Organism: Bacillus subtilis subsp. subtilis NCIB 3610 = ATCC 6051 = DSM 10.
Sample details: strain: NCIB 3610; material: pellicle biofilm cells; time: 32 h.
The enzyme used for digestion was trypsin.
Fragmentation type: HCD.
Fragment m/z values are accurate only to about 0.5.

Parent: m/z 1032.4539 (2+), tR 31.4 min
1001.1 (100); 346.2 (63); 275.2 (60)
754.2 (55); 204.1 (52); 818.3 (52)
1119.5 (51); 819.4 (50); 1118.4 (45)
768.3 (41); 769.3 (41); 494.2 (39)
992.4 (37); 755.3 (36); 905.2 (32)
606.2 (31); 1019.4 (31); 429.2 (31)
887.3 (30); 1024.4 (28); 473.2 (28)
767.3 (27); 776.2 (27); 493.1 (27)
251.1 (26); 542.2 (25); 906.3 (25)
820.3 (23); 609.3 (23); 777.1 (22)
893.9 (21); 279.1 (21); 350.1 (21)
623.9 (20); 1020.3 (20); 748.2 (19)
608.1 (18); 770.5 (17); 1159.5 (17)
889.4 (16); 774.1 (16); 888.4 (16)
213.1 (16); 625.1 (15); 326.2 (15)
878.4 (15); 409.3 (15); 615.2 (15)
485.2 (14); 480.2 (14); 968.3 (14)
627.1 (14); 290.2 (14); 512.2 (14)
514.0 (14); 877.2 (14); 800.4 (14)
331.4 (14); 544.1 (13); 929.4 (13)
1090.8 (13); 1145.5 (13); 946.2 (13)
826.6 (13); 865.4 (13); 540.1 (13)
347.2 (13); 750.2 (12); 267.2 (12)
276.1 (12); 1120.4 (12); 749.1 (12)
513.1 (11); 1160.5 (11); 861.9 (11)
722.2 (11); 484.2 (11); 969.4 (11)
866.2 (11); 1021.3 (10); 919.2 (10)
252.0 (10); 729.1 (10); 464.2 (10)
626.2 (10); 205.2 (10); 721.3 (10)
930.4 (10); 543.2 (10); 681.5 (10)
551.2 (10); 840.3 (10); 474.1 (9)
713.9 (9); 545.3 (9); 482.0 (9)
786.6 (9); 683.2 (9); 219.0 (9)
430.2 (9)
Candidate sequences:
#1 MFAC[Carbamidomethyl]EHENVQPDLM[Oxidation]AAGK | 99%
Chemical formula: C86H134N24O29S3
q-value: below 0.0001
From protein: L-Lysine--8-amino-7-oxononanoate transaminase (bioK, P53555)
Organism: Bacillus subtilis
Fragment matches:
y2 204.1
a2 251.1
y3 275.2
b2 279.1
y4 346.2
b3 350.1
y5 493.1
y6 606.2
y7 721.3
b6 776.2
y8-H2O 800.4
y8 818.3
b7-H2O 887.3
b7-H2O iso1 888.4
b7 905.2
y9-NH3 929.4
y9-NH3 iso1 930.4
b8 1019.4
b8 iso1 1020.3
b9 1118.4
y11 1159.5
y11 iso1 1160.5